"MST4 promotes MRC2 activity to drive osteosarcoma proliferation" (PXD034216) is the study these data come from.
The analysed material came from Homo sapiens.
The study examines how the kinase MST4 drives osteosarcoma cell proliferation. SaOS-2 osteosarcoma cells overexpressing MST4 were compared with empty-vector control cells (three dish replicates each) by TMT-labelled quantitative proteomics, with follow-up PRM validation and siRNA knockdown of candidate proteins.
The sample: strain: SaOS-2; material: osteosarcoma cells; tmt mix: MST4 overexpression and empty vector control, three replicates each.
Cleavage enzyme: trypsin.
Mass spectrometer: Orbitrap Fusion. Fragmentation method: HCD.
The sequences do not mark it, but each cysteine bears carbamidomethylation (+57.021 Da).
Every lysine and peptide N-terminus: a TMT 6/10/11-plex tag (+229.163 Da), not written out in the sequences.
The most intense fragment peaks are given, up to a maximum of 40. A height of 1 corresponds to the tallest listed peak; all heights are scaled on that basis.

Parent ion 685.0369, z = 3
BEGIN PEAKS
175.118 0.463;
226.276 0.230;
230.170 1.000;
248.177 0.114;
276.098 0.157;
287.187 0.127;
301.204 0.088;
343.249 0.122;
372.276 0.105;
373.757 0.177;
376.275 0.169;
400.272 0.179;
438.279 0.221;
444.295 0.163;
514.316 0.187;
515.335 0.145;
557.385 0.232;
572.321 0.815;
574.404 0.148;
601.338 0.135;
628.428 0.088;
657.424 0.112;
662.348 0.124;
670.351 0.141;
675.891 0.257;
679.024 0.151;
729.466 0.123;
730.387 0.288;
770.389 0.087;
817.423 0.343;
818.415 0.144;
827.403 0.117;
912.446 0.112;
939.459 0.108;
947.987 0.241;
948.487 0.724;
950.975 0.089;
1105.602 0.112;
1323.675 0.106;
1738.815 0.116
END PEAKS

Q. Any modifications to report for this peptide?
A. No modifications to list.

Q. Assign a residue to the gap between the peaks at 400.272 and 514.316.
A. gap=114.044; residue=asparagine (N); residue mass=114.043

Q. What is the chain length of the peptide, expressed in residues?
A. It has 14 residues.

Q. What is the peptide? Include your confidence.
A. GLNSESMTEETLKR
Est. probability: 0.99

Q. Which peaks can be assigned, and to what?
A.
mz,ion
175.118,y1+
373.757,y4++
438.279,y5++
662.348,y9++
770.389,y11++
827.403,y12++
287.187,b1+
400.272,b2+
514.316,b3+
601.338,b4+
730.387,b5+
817.423,b6+
628.428,y3-NH3+
729.466,y4-NH3+
818.415,y12-H2O++
372.276,a2+
679.024,precursor-H2O+++
230.170,tag ion

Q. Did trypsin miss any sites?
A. The peptide has 1, after K13.

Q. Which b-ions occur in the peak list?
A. b1, b2, b3, b4, b5 and b6.

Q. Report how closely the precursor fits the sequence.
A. The calculated m/z comes out at 685.0382, for an error of -1.9 ppm.

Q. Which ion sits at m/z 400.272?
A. m/z: 400.272 | Ion: b2+ | Description: the first 2 residues (GL), charge 1+